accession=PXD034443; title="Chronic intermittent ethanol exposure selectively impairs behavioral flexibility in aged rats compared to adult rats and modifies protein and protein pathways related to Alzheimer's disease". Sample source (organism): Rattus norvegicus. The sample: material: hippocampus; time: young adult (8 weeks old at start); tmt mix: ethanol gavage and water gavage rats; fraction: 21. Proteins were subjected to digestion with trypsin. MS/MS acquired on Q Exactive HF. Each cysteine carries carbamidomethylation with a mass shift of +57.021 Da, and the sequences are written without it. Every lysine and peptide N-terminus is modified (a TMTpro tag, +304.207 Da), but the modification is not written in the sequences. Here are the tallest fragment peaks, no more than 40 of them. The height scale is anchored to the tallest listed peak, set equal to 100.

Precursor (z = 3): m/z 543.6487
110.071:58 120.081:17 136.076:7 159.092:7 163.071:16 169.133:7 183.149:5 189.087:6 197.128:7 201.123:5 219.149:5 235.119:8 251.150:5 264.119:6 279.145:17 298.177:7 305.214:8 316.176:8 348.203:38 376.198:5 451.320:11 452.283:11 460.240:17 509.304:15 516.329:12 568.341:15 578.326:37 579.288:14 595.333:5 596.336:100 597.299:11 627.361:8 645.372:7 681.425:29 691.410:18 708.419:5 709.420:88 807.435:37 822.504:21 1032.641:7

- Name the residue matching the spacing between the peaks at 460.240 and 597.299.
  The spacing comes out at 137.059. That corresponds to histidine (H), residue mass 137.059.

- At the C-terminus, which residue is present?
  That is glycine (G).

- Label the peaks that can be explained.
  163.071 = y2, 264.119 = y3, 460.240 = y5, 597.299 = y6, 807.435 = y8, 452.283 = b1, 509.304 = b2, 596.336 = b3, 709.420 = b4, 822.504 = b5, 1032.641 = b7, 579.288 = y6-H2O, 578.326 = b3-H2O, 691.410 = b4-H2O, 568.341 = a3, 681.425 = a4, 169.133 = PV-CO internal, 189.087 = TS internal, 197.128 = PV internal, 201.123 = SL internal, 235.119 = HP internal, 251.150 = IH internal, 298.177 = PVT internal, 348.203 = PIH internal, 645.372 = PIHPVT internal, 110.071 = Imm-H, 120.081 = Imm-F, 305.214 = whole tag

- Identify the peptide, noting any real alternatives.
  FGSLLPIHPVTSG
Certainty: 0.99
Also possible: none close

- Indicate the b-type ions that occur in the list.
  b1, b2, b3, b4, b5 and b7.

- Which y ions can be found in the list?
  y2, y3, y5, y6 and y8.